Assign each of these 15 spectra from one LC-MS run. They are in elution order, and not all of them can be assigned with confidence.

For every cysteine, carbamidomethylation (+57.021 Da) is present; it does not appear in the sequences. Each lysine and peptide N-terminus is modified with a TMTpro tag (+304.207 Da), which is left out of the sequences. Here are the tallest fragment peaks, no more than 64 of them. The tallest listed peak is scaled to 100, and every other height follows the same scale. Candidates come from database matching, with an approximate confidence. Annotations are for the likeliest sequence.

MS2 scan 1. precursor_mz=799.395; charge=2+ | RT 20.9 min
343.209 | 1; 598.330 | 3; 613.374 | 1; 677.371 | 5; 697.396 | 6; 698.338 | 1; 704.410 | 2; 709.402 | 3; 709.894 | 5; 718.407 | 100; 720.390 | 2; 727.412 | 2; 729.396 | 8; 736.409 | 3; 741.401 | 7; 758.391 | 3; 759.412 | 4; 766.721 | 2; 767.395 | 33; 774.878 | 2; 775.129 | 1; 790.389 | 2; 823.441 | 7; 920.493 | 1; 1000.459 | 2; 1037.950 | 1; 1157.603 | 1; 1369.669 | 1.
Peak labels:
343.209	y3 +PAR
598.330	y6 +PAS
823.441	y8 +PQ
1000.459	b5
677.371	b3-H3PO4
1157.603	b8-H3PO4
767.395	parent-CH4SO++
790.389	parent-H2O++
Proposed sequence: M(+15.99)RS(+79.97)PQPASPAR, 0.90
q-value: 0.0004; Observed mass: 1596.775 Da; Order taken from the database: M1-S3, P4-Q5, P6-S8, P9-R11

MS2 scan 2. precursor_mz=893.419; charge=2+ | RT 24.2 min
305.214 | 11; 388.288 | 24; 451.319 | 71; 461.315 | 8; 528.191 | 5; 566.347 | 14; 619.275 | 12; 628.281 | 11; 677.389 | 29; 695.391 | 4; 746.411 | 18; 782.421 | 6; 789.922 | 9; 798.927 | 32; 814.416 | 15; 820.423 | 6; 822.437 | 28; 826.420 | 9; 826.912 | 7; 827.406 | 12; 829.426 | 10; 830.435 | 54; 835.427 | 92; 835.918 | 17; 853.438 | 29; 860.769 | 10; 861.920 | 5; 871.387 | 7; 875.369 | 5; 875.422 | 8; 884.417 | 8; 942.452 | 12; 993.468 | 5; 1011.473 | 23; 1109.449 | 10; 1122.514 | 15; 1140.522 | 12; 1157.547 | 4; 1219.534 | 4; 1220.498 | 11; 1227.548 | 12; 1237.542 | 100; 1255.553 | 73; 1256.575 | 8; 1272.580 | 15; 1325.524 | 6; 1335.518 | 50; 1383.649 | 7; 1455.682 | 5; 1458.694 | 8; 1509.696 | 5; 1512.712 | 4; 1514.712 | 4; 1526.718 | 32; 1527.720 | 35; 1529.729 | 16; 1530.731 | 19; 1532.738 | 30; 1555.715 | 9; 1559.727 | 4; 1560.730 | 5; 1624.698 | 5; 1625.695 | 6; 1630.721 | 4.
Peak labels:
451.319	y1 +K
566.347	y2 +D
695.391	y3 +E
782.421	y4 +S
942.452	y5 +C
1109.449	y6 +S(+79.97)
1325.524	y8 +SE
461.315	b1 +R
677.389	b3 +SE
1220.498	b7
1335.518	b8 +D
1011.473	y6-H3PO4
1140.522	y7-H3PO4
1227.548	y8-H3PO4
746.411	b4-H3PO4
993.468	b6-H3PO4
1122.514	b7-H3PO4
1237.542	b8-H3PO4
619.275	b8-H3PO4++
884.417	parent-H2O++
305.214	intact tag
Proposed sequence: RSES(+79.97)CSEDK, 0.99
Protein match: Biorientation of chromosomes in cell division protein 1-like 1 (Bod1l, E9Q6J5); Protein's organism: Mus musculus; Observed mass: 1784.823 Da; Order taken from the database: S2-E3

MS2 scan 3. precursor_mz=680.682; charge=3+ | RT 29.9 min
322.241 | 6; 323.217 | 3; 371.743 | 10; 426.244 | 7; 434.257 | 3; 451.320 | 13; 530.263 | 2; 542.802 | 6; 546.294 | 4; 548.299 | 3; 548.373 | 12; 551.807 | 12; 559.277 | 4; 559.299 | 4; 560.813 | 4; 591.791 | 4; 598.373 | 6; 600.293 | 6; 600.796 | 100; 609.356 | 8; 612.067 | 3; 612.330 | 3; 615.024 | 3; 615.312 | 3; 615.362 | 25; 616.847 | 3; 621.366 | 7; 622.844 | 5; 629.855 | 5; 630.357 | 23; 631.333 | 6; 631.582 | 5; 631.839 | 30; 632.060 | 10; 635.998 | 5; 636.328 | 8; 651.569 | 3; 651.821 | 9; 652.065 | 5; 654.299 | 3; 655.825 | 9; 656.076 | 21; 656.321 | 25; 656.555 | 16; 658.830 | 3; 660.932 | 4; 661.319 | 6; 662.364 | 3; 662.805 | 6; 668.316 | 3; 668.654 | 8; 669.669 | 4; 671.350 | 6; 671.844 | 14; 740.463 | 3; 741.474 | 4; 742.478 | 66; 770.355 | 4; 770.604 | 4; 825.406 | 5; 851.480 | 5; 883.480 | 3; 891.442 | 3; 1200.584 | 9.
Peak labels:
451.320	y1 +K
548.373	y2 +P
323.217	y3++ +P
742.478	y4 +P
371.743	y4++
546.294	y7++ +PAT(+79.97)
598.373	b2 +HR
559.277	b7++
851.480	b5-H3PO4
426.244	b5-H3PO4++
1200.584	b8-H3PO4
600.796	b8-H3PO4++
Proposed sequence: HRPSS(+79.97)PAT(+79.97)PPPK, 0.90 / HRPS(+79.97)SPAT(+79.97)PPPK, 0.10
The fragments leave the site open.
Protein match: Serine/arginine repetitive matrix protein 1 (Srrm1, Q52KI8); Protein's organism: Mus musculus; Observed mass: 2039.024 Da; Order taken from the database: H1-R2, P3-S5, P6-A7

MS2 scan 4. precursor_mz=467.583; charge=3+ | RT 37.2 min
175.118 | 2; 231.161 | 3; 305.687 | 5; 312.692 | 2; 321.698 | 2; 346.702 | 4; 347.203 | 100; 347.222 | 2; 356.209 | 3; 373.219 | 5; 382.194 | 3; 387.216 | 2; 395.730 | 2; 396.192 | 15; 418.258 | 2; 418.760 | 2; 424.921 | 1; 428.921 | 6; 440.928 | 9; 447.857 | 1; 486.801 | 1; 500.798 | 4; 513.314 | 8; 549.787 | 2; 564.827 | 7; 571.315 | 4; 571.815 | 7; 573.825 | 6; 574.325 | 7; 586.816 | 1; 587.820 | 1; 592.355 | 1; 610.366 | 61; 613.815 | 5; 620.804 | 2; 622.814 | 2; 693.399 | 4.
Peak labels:
175.118	y1 +R
513.314	y4 +PIQ
610.366	y5 +P
305.687	y5++
231.161	b1++ +R
312.692	b2++ +Y
396.192	b3++ +S(+79.97)
549.787	b6++ +PPI
613.815	b7++ +Q
693.399	b3-H3PO4
347.203	b3-H3PO4++
395.730	b4-H3PO4++
500.798	b6-H3PO4++
564.827	b7-H3PO4++
Proposed sequence: RYS(+79.97)PPIQR, 0.99
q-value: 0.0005; Protein match: Serine/arginine repetitive matrix protein 1 (Srrm1, Q52KI8); Protein's organism: Mus musculus; Observed mass: 1399.727 Da; Order taken from the database: P5-I6

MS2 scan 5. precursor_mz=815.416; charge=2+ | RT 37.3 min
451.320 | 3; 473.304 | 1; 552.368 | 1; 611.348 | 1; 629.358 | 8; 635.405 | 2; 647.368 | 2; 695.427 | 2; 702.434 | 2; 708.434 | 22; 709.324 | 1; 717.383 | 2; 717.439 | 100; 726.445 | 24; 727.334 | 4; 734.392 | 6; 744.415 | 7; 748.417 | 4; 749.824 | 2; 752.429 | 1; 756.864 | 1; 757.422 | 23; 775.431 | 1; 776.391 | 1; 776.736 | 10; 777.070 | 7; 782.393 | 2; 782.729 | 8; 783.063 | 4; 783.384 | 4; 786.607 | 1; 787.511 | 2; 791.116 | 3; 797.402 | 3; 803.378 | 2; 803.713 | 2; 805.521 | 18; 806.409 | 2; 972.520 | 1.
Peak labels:
451.320	y1 +K
552.368	y2 +T
805.521	y4 +PR
972.520	y5 +S(+79.97)
787.511	y4-H2O
473.304	b2-H3PO4
727.334	b4-H3PO4
806.409	parent-H2O++
Proposed sequence: S(+79.97)VSS(+79.97)PRTK, 0.65 / SVS(+79.97)S(+79.97)PRTK, 0.25
The fragments leave the site open.
Protein match: Serine/arginine repetitive matrix protein 2 (Srrm2, Q8BTI8); Protein's organism: Mus musculus; Observed mass: 1628.817 Da

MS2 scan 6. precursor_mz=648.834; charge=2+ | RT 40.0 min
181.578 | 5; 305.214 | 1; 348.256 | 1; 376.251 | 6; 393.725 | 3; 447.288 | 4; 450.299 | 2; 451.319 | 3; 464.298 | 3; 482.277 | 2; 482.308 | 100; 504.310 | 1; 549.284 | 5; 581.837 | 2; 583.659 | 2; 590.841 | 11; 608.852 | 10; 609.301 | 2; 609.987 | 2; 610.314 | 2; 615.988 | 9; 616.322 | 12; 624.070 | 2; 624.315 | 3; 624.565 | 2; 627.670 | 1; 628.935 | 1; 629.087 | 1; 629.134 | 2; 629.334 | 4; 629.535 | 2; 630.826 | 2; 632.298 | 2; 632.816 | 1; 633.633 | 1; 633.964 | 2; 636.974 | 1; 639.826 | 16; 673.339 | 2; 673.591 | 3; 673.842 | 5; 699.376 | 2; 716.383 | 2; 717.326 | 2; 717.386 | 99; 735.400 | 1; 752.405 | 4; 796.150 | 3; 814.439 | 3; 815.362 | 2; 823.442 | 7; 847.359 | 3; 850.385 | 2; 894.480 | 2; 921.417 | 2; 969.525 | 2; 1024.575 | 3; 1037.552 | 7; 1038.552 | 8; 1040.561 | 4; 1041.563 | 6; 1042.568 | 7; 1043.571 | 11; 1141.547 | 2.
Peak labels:
482.308	y4
850.385	y8
921.417	y9 +A
376.251	b1 +A
447.288	b2 +A
504.310	b3 +G
815.362	b6 +SGS(+79.97)
464.298	y4-H2O
752.405	y8-H3PO4
823.442	y9-H3PO4
717.386	b6-H3PO4
814.439	b7-H3PO4
1024.575	b9-H3PO4
348.256	a1
639.826	parent-H2O++
305.214	intact tag
Proposed sequence: AAGSGS(+79.97)PPLR, 0.95
Protein match: AP-4 complex accessory subunit RUSC2 (Rusc2, Q80U22); Protein's organism: Mus musculus; Observed mass: 1295.653 Da; Order taken from the database: S4-S6, P7-R10

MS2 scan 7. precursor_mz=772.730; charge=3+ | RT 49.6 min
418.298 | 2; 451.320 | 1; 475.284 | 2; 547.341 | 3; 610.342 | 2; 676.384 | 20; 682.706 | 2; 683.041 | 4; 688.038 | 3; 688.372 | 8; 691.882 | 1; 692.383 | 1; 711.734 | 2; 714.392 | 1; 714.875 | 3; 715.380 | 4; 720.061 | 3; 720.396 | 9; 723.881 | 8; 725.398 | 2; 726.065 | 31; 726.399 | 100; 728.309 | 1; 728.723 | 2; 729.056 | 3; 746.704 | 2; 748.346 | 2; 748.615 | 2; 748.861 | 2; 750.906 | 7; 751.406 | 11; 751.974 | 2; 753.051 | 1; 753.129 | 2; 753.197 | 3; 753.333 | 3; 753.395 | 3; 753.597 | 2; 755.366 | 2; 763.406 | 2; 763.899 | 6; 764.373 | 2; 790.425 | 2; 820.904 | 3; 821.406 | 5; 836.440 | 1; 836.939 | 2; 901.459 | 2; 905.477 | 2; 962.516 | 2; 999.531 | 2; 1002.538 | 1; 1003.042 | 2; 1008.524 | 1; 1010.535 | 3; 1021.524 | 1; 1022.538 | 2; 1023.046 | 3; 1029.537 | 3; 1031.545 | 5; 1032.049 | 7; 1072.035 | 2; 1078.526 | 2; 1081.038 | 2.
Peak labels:
820.904	y13++
418.298	b1 +L
547.341	b2 +E
676.384	b3 +E
999.531	b6 +PPE
691.882	b9++ +LNR
610.342	y10-H3PO4++
790.425	b11-H3PO4++
1022.538	b15-H3PO4++
692.383	b9++ M+1
821.406	y13++ M+1
1023.046	b15-H3PO4++ M+1
Proposed sequence: LEEPPELNRQS(+79.97)PNPRR, 0.90
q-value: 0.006; Protein match: Interferon regulatory factor 2-binding protein 2 (Irf2bp2, E9Q1P8); Protein's organism: Mus musculus; Observed mass: 2315.168 Da; Order taken from the database: P4-E6, L7-R9, Q10-R16

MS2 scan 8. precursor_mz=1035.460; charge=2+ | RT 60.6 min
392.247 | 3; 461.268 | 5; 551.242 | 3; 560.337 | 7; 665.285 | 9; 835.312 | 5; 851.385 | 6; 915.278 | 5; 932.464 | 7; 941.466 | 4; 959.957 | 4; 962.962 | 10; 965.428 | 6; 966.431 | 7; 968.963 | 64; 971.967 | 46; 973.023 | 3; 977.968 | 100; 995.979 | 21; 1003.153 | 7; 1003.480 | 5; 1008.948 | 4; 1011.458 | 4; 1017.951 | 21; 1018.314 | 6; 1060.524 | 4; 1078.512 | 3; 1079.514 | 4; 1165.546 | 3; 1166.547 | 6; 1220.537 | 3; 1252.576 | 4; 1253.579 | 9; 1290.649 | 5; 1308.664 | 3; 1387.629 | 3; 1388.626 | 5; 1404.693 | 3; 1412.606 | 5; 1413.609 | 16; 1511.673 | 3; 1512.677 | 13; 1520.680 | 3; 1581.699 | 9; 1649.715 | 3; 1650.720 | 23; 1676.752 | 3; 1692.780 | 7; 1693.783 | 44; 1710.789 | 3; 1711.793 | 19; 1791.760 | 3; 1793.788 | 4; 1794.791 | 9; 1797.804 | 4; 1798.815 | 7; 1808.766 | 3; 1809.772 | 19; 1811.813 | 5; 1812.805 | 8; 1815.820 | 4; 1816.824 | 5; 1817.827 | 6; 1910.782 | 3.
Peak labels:
551.242	y5
665.285	y6 +N
851.385	y8 +SV
965.428	y9 +N
1078.512	y10 +L
1165.546	y11 +S
1252.576	y12 +S
1412.606	y13 +C
1511.673	y14 +V
392.247	b1 +S
1808.766	b14
461.268	b2-H3PO4
560.337	b3-H3PO4
1387.629	b10-H2O
1710.789	b14-H3PO4
966.431	y9 M+1
1079.514	y10 M+1
Proposed sequence: SS(+79.97)VCSSLNSVNSSDSR, 0.80 / S(+79.97)SVCSSLNSVNSSDSR, 0.10
The fragments leave the site open.
Protein match: Protein MTSS 1 (Mtss1, Q8R1S4); Protein's organism: Mus musculus; Observed mass: 2068.905 Da

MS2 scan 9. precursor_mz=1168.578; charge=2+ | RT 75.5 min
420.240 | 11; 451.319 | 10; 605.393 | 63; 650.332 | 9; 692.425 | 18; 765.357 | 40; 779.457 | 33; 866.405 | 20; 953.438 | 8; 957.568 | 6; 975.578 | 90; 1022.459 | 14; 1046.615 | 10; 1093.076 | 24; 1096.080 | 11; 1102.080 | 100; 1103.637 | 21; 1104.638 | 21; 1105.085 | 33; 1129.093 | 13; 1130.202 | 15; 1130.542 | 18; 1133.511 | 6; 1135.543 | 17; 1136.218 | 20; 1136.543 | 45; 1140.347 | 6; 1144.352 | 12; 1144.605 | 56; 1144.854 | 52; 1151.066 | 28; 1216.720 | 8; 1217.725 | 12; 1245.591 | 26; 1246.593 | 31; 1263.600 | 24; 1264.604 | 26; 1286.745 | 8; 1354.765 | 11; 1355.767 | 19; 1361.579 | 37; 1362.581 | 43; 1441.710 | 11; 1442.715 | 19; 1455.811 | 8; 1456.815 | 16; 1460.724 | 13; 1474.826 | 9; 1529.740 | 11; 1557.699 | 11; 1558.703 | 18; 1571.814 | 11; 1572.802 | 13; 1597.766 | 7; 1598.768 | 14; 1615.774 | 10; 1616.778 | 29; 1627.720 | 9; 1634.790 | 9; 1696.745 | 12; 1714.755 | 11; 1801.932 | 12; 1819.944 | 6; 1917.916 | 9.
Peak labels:
451.319	y1 +K
605.393	y3 +PG
692.425	y4 +S
779.457	y5 +S
975.578	y7 +PV
1046.615	y8 +A
1103.637	y9 +G
1216.720	y10 +L
420.240	b1 +D
650.332	b3 +TE
765.357	b4 +D
866.405	b5 +T
953.438	b6 +S
1361.579	b10
1557.699	b12 +PV
957.568	y7-H2O
1022.459	b7-H3PO4
1135.543	b8-H3PO4
1263.600	b10-H3PO4
1104.638	y9 M+1
1264.604	b10-H3PO4 M+1
1362.581	b10 M+1
1558.703	b12 M+1
Proposed sequence: DTEDTSS(+79.97)LGAPVSSPGK, 0.95 / DTEDTS(+79.97)SLGAPVSSPGK, 0.05
The fragments leave the site open.
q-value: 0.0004; Protein match: Solute carrier family 52, riboflavin transporter, member 3 (Slc52a3, Q9D6X5); Protein's organism: Mus musculus; Observed mass: 2335.141 Da; Order taken from the database: T2-E3, P11-V12, P15-G16

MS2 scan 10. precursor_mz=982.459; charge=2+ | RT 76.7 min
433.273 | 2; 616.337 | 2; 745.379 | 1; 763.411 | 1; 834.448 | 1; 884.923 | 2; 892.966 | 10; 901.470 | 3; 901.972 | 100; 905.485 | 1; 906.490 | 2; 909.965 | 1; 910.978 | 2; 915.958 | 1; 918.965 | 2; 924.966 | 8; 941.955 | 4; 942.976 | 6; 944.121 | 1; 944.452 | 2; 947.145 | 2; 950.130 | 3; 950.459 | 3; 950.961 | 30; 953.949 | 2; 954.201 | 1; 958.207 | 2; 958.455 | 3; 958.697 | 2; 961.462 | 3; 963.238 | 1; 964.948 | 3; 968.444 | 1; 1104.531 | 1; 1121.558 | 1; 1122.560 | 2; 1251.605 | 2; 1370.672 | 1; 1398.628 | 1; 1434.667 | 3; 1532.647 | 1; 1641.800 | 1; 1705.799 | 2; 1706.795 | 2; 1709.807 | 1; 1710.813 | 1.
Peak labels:
763.411	y7
834.448	y8 +A
905.485	y9 +A
1121.558	y11 +SE
433.273	b1 +Q
1104.531	y11-NH3
616.337	b4-H3PO4
745.379	b5-H3PO4
950.459	parent-CH4SO++
906.490	y9 M+1
Proposed sequence: QGGS(+79.97)ESEAATLAM(+15.99)VGR, 0.90
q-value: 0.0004; Protein match: Rho GTPase-activating protein 45 (Arhgap45, Q3TBD2); Protein's organism: Mus musculus; Observed mass: 1962.903 Da; Order taken from the database: G2-E5, S6-E7, T10-R16

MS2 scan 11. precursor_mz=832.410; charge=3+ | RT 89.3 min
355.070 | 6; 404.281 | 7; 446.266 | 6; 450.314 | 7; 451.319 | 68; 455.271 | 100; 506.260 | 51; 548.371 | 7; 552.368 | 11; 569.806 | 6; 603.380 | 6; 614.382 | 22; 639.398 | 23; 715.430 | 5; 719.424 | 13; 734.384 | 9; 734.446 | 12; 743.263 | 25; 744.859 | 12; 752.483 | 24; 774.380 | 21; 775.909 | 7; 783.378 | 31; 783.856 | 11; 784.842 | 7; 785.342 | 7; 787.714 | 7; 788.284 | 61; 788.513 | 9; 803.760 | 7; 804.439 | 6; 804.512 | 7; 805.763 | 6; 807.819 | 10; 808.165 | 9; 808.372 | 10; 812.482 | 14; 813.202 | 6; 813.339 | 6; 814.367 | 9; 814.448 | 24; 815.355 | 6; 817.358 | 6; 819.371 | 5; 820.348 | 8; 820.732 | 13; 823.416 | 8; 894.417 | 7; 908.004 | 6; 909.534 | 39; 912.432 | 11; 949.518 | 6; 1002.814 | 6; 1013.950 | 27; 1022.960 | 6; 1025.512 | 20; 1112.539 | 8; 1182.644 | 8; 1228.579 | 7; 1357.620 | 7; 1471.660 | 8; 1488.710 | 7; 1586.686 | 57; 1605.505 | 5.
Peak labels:
451.319	y1 +K
614.382	y2 +Y
715.430	y3 +T
812.482	y4 +P
909.534	y5 +P
455.271	y5++
569.806	y7++ +ND
404.281	b1 +V
1228.579	b8
1357.620	b9 +E
1471.660	b10 +N
1586.686	b11 +D
446.266	y5-H2O++
1488.710	b11-H3PO4
548.371	a3
Proposed sequence: VATLNS(+79.97)EEENDPPTYK, 0.80 / VAT(+79.97)LNSEEENDPPTYK, 0.20
The fragments leave the site open.
Protein match: Vigilin (Hdlbp, Q8VDJ3); Protein's organism: Mus musculus; Observed mass: 2494.208 Da

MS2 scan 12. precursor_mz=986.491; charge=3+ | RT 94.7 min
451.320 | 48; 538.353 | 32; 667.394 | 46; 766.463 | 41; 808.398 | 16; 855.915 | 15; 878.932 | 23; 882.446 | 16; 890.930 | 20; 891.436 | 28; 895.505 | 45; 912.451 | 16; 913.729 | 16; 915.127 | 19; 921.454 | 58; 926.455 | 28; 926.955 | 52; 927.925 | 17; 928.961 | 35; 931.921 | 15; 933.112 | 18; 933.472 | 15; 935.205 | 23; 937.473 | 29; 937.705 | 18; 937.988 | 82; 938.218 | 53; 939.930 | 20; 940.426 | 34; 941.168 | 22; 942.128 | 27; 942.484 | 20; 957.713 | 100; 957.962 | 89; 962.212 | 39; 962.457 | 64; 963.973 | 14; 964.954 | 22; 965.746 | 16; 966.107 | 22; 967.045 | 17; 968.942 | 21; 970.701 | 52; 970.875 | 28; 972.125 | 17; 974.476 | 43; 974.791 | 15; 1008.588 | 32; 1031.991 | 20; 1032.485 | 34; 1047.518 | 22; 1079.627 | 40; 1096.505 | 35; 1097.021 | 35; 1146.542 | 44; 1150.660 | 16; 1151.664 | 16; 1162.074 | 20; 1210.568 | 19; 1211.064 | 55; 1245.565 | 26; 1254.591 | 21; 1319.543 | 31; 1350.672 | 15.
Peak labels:
451.320	y1 +K
538.353	y2 +S
667.394	y3 +E
766.463	y4 +V
895.505	y5 +E
1008.588	y6 +I
1079.627	y7 +A
1150.660	y8 +A
808.398	b5
939.930	b15++
1031.991	b17++ +AI
1096.505	b18++ +E
1210.568	b20++ +VE
974.476	b7-H3PO4
890.930	b15-H3PO4++
926.455	b16-H3PO4++
1047.518	b18-H3PO4++
891.436	b15-H3PO4++ M+1
926.955	b16-H3PO4++ M+1
940.426	b15++ M+1
1032.485	b17++ M+1
1151.664	y8 M+1
Proposed sequence: EESTGPS(+79.97)PTHTGELAAIEVESK, 0.80 / something else, 0.20
Observed mass: 2956.451 Da

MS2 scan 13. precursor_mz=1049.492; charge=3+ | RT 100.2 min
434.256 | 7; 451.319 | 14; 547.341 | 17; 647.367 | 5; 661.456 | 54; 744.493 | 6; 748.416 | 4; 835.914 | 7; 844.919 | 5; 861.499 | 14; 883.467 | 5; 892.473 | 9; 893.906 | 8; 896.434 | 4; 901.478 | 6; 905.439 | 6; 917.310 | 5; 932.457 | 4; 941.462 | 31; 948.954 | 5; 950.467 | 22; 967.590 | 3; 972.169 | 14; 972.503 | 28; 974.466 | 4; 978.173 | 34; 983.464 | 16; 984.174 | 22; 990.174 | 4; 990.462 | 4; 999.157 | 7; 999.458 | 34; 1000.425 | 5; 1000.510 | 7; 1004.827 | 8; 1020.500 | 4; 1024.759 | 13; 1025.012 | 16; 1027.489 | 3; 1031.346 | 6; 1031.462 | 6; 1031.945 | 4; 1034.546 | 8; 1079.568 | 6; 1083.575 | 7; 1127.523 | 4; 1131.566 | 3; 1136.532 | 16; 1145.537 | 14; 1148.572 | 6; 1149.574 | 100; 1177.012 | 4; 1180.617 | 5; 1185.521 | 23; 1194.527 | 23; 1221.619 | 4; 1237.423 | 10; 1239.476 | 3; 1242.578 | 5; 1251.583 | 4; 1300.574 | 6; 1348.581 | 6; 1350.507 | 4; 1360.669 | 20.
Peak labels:
451.319	y1 +K
661.456	y3 +PL
1083.575	y7
893.906	y13++
999.458	y15++ +PN
1300.574	y20++
434.256	b1 +E
547.341	b2 +I
1034.546	b6
1149.574	b7 +D
1360.669	b9 +PN
905.439	b13++
948.954	b14++ +S
1348.581	b21++
744.493	y4-H3PO4
844.919	y13-H3PO4++
950.467	y15-H3PO4++
1251.583	y20-H3PO4++
1131.566	b7-H2O
896.434	b13-H2O++
983.464	b15-H3PO4++
1194.527	b19-H3PO4++
Proposed sequence: EIPFNEDPNPNTHSS(+79.97)GPST(+79.97)PLK, 0.75 / EIPFNEDPNPNTHS(+79.97)SGPST(+79.97)PLK, 0.10 / EIPFNEDPNPNTHSS(+79.97)GPS(+79.97)TPLK, 0.05
The fragments leave the site open.
Protein match: C2 domain-containing protein 5 (C2cd5, Q7TPS5); Protein's organism: Mus musculus; Observed mass: 3145.454 Da

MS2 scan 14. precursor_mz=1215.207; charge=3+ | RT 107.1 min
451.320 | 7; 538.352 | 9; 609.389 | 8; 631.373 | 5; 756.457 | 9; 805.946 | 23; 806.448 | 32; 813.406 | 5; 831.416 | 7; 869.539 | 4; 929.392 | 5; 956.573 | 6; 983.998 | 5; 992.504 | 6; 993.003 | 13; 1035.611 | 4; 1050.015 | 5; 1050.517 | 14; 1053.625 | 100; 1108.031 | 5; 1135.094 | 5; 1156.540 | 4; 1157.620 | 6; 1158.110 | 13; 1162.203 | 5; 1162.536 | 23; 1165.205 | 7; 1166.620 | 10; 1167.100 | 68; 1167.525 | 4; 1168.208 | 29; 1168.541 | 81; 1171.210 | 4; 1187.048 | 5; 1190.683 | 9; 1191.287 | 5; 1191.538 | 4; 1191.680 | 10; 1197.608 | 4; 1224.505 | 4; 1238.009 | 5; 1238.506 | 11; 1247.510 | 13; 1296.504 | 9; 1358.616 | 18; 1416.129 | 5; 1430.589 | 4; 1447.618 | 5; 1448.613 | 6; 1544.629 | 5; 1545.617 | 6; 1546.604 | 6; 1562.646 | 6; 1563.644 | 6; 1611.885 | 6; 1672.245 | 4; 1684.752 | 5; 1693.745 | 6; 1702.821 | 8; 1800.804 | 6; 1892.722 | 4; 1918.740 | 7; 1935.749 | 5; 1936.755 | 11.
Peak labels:
451.320	y1 +K
538.352	y2 +S
609.389	y3 +A
756.457	y4 +F
869.539	y5 +L
956.573	y6 +S
1053.625	y7 +P
1190.683	y8 +H
805.946	y12++
992.504	y15++ +EED
1050.015	y16++ +D
929.392	b6
1035.611	y7-H2O
983.998	y15-NH3++
831.416	b6-H3PO4
1447.618	b11-H3PO4
1562.646	b12-H3PO4
1935.749	b15-H3PO4
1544.629	b25-H2O++
806.448	y12++ M+1
993.003	y15++ M+1
1191.680	y8 M+1
1448.613	b11-H3PO4 M+1
1563.644	b12-H3PO4 M+1
Proposed sequence: SGPTS(+79.97)DNEEEDDEEDGSYLHPSLFASK, 0.40 / S(+79.97)GPTSDNEEEDDEEDGSYLHPSLFASK, 0.35 / SGPT(+79.97)SDNEEEDDEEDGSYLHPSLFASK, 0.20
The fragments leave the site open.
Protein match: Splicing factor, suppressor of white-apricot homolog (Sfswap, Q3USH5); Protein's organism: Mus musculus; Observed mass: 3642.599 Da

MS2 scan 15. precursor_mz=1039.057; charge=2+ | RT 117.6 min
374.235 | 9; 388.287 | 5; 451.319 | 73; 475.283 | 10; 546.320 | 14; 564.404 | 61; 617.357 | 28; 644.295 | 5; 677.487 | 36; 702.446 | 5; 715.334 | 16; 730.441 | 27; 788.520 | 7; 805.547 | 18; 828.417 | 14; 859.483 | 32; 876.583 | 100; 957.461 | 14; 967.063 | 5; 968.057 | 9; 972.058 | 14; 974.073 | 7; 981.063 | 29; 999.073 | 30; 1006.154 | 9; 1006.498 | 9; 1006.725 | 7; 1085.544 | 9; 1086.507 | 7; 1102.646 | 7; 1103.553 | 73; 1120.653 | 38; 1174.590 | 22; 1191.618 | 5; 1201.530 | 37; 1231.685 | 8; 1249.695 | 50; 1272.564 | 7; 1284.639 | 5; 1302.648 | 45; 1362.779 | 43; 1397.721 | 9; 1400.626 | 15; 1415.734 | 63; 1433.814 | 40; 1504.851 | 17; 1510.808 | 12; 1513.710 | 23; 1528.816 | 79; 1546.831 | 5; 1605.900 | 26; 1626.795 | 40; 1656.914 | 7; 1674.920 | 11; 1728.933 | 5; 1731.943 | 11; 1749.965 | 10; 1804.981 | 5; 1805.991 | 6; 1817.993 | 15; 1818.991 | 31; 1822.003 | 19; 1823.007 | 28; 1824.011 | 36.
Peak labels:
451.319	y1 +K
564.404	y2 +L
677.487	y3 +I
805.547	y4 +Q
876.583	y5 +A
1120.653	y7 +ED
1249.695	y8 +E
1362.779	y9 +L
1433.814	y10 +A
1504.851	y11 +A
1605.900	y12 +T
644.295	b3 +S(+79.97)TA
715.334	b4 +A
828.417	b5 +L
957.461	b6 +E
1086.507	b7 +E
1201.530	b8 +D
1272.564	b9 +A
1400.626	b10 +Q
1513.710	b11 +I
1626.795	b12 +L
788.520	y4-NH3
1102.646	y7-H2O
1231.685	y8-H2O
475.283	b2-H3PO4
546.320	b3-H3PO4
617.357	b4-H3PO4
730.441	b5-H3PO4
859.483	b6-H3PO4
1103.553	b8-H3PO4
1174.590	b9-H3PO4
1302.648	b10-H3PO4
1415.734	b11-H3PO4
1528.816	b12-H3PO4
Proposed sequence: S(+79.97)TAALEEDAQILK, 0.99
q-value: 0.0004; Observed mass: 2076.099 Da; Order taken from the database: none

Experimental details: This sample is of Mus musculus origin. Cells lysed in urea buffer, reduced, alkylated, digested with LysC and trypsin, TMTpro 16-plex labelled and pooled. Phosphopeptides enriched by sequential metal oxide affinity chromatography (SMOAC), basic reversed-phase fractionated, analysed on an Orbitrap Eclipse with HCD MS2 or SPS MS3. The sample: material: bone marrow-derived macrophages. Digestion was done with trypsin. Mass spectrometer Orbitrap Eclipse, fragmentation CID.